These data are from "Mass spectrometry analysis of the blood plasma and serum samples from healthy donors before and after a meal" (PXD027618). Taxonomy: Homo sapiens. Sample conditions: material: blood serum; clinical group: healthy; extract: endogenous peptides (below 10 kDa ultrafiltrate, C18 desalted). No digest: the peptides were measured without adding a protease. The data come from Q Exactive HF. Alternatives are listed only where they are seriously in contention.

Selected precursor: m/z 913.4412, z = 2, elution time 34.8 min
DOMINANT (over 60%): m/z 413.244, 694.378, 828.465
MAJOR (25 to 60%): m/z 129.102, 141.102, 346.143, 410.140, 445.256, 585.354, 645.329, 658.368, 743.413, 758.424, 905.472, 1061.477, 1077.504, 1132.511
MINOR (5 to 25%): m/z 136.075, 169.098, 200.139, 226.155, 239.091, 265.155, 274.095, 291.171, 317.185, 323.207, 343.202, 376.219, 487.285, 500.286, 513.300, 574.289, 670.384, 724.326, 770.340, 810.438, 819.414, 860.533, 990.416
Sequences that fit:
#1 EHFQEVGYAAPPSPPLS 90%
Precursor mass error: -0.2 ppm | Cleavages seen: 5 of 16 | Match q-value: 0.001 | Taxon: Homo sapiens | Order not fixed by the main ion series: E1-V6, G7-Y8, P11-S13, P14-S17
Peak assignments: 413.244 [y4] | 694.378 [y7] | 1132.511 [b10] | 1061.477 [b9] | 990.416 [b8] | 136.075 [Y immonium] | 770.340 [b6]